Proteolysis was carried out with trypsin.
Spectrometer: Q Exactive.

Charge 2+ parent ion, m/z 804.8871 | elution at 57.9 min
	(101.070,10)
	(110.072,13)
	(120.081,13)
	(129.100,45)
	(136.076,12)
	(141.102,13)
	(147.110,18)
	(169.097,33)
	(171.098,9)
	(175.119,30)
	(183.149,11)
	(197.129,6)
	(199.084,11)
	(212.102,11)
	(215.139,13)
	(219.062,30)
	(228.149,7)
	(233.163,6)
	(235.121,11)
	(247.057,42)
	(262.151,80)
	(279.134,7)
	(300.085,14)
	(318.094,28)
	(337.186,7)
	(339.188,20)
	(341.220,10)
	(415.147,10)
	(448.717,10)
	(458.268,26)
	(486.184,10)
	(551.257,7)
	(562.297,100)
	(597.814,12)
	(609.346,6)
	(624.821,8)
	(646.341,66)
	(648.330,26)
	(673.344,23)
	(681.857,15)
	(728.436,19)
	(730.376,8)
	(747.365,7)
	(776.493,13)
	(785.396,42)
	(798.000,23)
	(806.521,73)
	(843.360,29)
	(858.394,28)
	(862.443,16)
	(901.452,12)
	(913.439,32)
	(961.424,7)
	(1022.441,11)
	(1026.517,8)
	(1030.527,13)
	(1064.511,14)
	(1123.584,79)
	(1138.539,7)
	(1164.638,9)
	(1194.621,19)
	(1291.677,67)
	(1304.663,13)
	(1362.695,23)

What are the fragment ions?
| m/z | ion |
|---|---|
| 175.119 | y1 +R |
| 262.151 | y2 +S |
| 648.330 | y6 |
| 785.396 | y7 +H |
| 913.439 | y8 +Q |
| 1123.584 | y10 +PL |
| 562.297 | y10++ |
| 1194.621 | y11 +A |
| 597.814 | y11++ |
| 1291.677 | y12 +P |
| 646.341 | y12++ |
| 1362.695 | y13 +A |
| 681.857 | y13++ |
| 730.376 | y14++ +P |
| 247.057 | b2 +C[Methylthio]P |
| 318.094 | b3 +A |
| 415.147 | b4 +P |
| 486.184 | b5 +A |
| 448.717 | y8-NH3++ |
| 673.344 | y13-NH3++ |
| 300.085 | b3-H2O |
| 551.257 | b11-H2O++ |
| 219.062 | a2 |
| 141.102 | int PA-CO |
| 169.097 | int PA |
| 197.129 | int TI-H2O |
| 215.139 | int TI |
| 337.186 | int PAPA |
| 101.070 | Imm-Q |
| 110.072 | Imm-H |

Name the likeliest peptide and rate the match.
C[Methylthio]PAPAPLQHGTIDSR (99%)

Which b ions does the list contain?
b2, b3, b4 and b5.

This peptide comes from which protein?
Beta-2-glycoprotein 1 (APOH, A0A8V1AKW2), residues 108 to 122.

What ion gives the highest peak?
You are looking at y10++ at m/z 562.297, which corresponds to the last 10 residues (PLQHGTIDSR), charge 2+.

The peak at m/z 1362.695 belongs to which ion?
For m/z 1362.695, the assignment is y13: the last 13 residues (APAPLQHGTIDSR), charge 1+.